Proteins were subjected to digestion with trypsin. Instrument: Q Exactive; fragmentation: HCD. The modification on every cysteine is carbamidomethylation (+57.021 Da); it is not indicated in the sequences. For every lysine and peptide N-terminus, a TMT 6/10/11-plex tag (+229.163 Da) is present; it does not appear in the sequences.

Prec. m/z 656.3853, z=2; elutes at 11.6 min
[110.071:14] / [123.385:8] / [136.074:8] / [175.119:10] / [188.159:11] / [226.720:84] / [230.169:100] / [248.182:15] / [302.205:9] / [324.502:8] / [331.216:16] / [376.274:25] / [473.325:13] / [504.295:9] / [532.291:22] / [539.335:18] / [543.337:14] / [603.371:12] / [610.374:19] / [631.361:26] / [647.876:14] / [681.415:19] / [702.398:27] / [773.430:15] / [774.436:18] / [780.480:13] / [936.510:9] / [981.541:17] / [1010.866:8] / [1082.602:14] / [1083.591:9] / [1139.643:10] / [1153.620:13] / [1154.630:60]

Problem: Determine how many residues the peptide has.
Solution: Its length is 8 residues.

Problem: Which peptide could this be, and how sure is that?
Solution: TNSVAAYK 0.99

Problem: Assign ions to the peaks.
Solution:
376.274 y1
539.335 y2
610.374 y3
681.415 y4
780.480 y5
981.541 y7
331.216 b1
532.291 b3
631.361 b4
702.398 b5
773.430 b6
936.510 b7
504.295 a3
603.371 a4
647.876 prec-NH3²⁺
136.074 imm Y
230.169 whole tag